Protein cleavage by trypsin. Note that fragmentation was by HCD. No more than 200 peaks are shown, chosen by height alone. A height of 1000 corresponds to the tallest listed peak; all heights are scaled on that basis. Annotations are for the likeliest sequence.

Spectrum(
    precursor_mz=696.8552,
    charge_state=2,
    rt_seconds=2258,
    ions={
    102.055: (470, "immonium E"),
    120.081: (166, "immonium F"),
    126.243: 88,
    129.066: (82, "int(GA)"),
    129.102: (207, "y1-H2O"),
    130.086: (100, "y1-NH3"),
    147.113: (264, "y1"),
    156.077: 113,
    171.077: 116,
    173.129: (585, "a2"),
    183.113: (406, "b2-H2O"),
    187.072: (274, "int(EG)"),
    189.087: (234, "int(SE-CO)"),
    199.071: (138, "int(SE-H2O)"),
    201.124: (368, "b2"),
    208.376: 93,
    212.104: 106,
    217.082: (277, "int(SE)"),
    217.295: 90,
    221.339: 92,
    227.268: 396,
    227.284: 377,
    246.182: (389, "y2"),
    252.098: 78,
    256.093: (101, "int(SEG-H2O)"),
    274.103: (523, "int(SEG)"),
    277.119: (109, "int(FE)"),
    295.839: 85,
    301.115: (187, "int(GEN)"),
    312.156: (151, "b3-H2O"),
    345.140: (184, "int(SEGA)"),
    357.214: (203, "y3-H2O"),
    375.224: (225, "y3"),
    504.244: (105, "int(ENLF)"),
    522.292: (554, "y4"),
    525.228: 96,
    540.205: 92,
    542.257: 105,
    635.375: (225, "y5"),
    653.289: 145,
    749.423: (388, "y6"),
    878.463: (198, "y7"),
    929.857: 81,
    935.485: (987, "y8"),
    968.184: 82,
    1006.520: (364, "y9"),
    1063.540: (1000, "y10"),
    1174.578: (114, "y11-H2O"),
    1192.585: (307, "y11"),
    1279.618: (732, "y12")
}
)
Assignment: ISEGAGENLFEVK (99%)
Modifications: none
Molecular formula: C61H97N15O22
Theoretical neutral mass: 1391.6933 Da
Precursor error: +1.9 ppm
Intensity explained: 83%
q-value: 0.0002
Neutral mass: 1391.696 Da
Peptide ends: one end was not made by the enzyme